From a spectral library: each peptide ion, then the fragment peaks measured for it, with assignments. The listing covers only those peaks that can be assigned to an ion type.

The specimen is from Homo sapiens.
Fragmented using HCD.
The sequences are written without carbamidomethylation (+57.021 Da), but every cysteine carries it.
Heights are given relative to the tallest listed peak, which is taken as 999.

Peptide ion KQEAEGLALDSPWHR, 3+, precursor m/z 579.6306
```text
110.072 / 34 imm(H)
157.135 / 48 LA-CO internal
175.120 / 252 y1
185.129 / 32 LA internal
201.087 / 23 EA internal
229.119 / 61 LD internal
242.151 / 46 GLA internal
249.632 / 32 y3++
258.108 / 49 QE internal
298.160 / 296 y4++
300.156 / 49 EGL internal
312.178 / 121 y2
341.677 / 222 y5++
378.701 / 48 b7++
399.190 / 49 y6++
414.219 / 58 b8++
455.732 / 147 y7++
457.239 / 50 b4
491.252 / 37 y8++
498.260 / 156 y3
573.630 / 59 p-H2O+++
573.959 / 154 p-NH3+++
586.282 / 36 b5
595.312 / 618 y4
625.302 / 121 b6-H2O
643.307 / 376 b6
682.345 / 557 y5
739.365 / 111 b7-NH3
740.863 / 40 y13++
741.364 / 45 y13++ isotope
756.389 / 434 b7
796.387 / 62 y14-NH3++
797.371 / 999 y6
810.400 / 62 b8-NH3
827.431 / 648 b8
910.455 / 322 y7
981.505 / 214 y8
1055.542 / 110 b10
```
Est. probability: 0.99

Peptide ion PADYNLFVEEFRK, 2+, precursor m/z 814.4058
```text
120.081 / 133 imm(F)
129.103 / 155 y1-H2O
136.076 / 471 imm(Y)
141.103 / 162 a2
147.113 / 73 y1
169.098 / 133 b2
284.125 / 634 b3
391.199 / 143 YNL internal
419.192 / 337 a4
447.190 / 101 b4
450.280 / 141 y3
544.204 / 310 b5-NH3
561.232 / 115 b5
579.329 / 151 y4
674.313 / 107 b6
708.367 / 403 y5
730.365 / 103 y11++
807.443 / 488 y6
954.513 / 999 y7
1067.596 / 354 y8
1181.636 / 317 y9
1344.693 / 133 y10
1459.726 / 104 y11
```
Est. probability: 0.99

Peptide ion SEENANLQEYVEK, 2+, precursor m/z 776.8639
```text
129.103 / 184 y1-H2O
130.087 / 141 y1-NH3
136.076 / 111 imm(Y)
147.113 / 351 y1
186.089 / 146 NA internal
189.088 / 696 a2
199.073 / 134 b2-H2O
217.083 / 999 b2
258.110 / 78 QE internal
258.147 / 594 y2-H2O
276.156 / 460 y2
346.126 / 96 b3
375.225 / 344 y3
531.207 / 350 b5
538.288 / 637 y4
667.336 / 650 y5
795.392 / 559 y6
908.479 / 583 y7
1022.519 / 835 y8
1093.556 / 190 y9
1336.652 / 177 y11
```
Est. probability: 0.99

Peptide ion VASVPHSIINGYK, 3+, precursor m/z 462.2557
```text
110.071 / 235 imm(H)
129.102 / 281 y1-H2O
130.086 / 130 y1-NH3
131.081 / 22 AS-CO internal
136.076 / 347 imm(Y)
143.118 / 999 a2
147.113 / 272 y1
159.076 / 73 AS internal
159.112 / 385 SV-CO internal
171.112 / 458 b2
187.108 / 72 SV internal
207.124 / 139 PH-CO internal
235.119 / 740 PH internal
240.134 / 220 b3-H2O
258.145 / 46 b3
310.177 / 36 y2
322.150 / 63 PHS internal
367.196 / 80 y3
435.235 / 31 PHSI internal
464.214 / 23 y4-NH3
466.253 / 29 y8++
481.240 / 120 y4
514.779 / 80 y9++
577.292 / 17 y5-NH3
594.324 / 145 y5
643.350 / 24 y12++
662.360 / 47 PHSIIN internal
707.408 / 141 y6
776.429 / 89 y7-H2O
794.440 / 737 y7
913.496 / 31 y8-H2O
931.500 / 243 y8
1010.536 / 39 y9-H2O
1011.530 / 52 y9-NH3
1028.551 / 537 y9
```
Est. probability: 0.99

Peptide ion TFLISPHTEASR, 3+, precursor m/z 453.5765
```text
110.072 / 173 imm(H)
120.082 / 224 imm(F)
173.130 / 25 IS-CO internal
175.120 / 136 y1
185.094 / 26 SP internal
199.182 / 201 LI-CO internal
201.125 / 40 IS internal
221.130 / 999 a2
227.177 / 84 LI internal
233.166 / 55 FL-CO internal
235.121 / 197 PH internal
239.115 / 37 HT internal
249.125 / 183 b2
261.162 / 35 FL internal
262.152 / 130 y2
314.209 / 32 LIS internal
333.191 / 86 y3
341.669 / 180 y6-H2O++
350.675 / 164 y6++
390.196 / 79 y7-H2O++
399.202 / 109 y7++
442.719 / 30 y8++
462.233 / 76 y4
545.271 / 86 y5-H2O
555.800 / 23 y10++
563.282 / 302 y5
700.342 / 111 y6
797.393 / 202 y7
866.417 / 29 y8-H2O
884.429 / 205 y8
997.516 / 22 y9
```
Est. probability: 0.99